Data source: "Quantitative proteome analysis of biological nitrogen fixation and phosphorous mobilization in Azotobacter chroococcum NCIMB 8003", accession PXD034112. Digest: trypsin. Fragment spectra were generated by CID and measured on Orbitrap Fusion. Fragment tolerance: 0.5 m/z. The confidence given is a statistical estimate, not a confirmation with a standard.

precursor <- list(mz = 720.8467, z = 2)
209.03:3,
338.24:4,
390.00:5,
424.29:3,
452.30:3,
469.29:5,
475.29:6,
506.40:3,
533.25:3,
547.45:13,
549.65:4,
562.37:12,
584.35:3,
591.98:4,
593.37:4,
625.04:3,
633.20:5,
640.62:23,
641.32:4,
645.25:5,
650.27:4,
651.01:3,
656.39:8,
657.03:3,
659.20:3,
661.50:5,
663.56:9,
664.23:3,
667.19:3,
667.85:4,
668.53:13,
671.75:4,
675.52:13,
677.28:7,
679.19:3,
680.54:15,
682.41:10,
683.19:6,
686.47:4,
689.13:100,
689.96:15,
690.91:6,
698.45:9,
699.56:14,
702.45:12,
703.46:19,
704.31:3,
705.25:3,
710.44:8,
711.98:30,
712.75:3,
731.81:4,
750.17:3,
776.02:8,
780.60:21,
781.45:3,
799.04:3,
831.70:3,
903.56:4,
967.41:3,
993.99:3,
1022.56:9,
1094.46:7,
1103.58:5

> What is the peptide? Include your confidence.
1) M(ox)AEANKAFSHYR: 99%

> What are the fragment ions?
precursor-H2O 2+ = 711.98, y6 = 780.60, y9 2+ = 547.45, y4 = 562.37, y8 = 1022.56, y3 = 475.29, b10 = 1103.58, b6 = 661.50, y2 = 338.24, y6 isotope = 781.45, b5 = 533.25